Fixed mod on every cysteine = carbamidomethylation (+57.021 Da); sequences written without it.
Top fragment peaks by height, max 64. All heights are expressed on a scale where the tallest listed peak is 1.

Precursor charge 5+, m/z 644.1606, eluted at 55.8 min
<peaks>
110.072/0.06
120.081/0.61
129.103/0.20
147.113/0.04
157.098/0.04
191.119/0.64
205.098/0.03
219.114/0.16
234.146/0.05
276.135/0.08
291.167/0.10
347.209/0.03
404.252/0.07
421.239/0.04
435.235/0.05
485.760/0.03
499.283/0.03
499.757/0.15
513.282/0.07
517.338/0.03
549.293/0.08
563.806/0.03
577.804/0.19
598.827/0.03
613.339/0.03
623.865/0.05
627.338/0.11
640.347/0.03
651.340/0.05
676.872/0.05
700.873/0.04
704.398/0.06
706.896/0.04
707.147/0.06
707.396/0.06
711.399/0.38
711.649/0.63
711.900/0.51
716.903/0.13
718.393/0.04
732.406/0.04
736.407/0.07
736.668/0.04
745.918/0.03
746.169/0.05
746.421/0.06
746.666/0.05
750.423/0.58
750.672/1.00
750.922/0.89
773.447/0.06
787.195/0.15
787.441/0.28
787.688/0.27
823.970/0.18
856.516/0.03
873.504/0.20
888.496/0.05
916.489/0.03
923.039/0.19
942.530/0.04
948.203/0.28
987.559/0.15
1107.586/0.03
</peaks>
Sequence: AFGVPLRTYTHEVVTLWYRAPEILLGSK
How sure: 99%
Elemental formula: C152H234N38O39
Monoisotopic mass: 3215.7495 Da
Intensity explained: 35%
Bond coverage: 17 of 27
Organism: Homo sapiens
Order not fixed by the main ion series: A1-F2, P5-T10, Y18-A20, P21-I23
Labelled peaks: 110.07 -> imm(H) | 120.08 -> imm(F) | 129.10 -> y1-H2O | 147.11 -> y1 | 191.12 -> a2 | 219.11 -> b2 | 234.15 -> y2 | 276.14 -> b3 | 291.17 -> y3 | 404.25 -> y4 | 517.34 -> y5 | 623.87 -> y11++ | 704.40 -> y18+++ | 716.90 -> y12++ | 732.41 -> int PLRTYT | 773.45 -> y13++ | 823.97 -> y14++ | 856.52 -> y8 | 873.50 -> y15++ | 923.04 -> y16++ | 948.20 -> y24+++ | 987.56 -> y17++

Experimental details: Source species: Homo sapiens. The proteins had been digested by trypsin. Fragmentation: HCD.